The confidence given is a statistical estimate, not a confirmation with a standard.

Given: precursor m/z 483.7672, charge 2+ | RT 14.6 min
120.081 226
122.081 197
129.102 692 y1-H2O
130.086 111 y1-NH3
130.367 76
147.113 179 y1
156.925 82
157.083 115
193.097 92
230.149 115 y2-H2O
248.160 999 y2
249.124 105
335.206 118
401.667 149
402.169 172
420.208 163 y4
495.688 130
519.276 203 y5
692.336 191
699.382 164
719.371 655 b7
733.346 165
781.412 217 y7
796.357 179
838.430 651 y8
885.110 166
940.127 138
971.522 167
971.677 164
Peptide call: KGYVVGDTK
Confidence: confident, 99%
Formula: C43H71N11O14; Calculated monoisotopic mass: 965.5182 Da; Mass error: +1.7 ppm; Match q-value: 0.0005; Neutral mass: 965.520 Da

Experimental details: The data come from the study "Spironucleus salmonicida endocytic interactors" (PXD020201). Species of origin: Spironucleus salmonicida. Conditions of this sample: extract: native anti-HA co-immunoprecipitation eluate. Proteolysis: trypsin. Recorded on Orbitrap Fusion Lumos.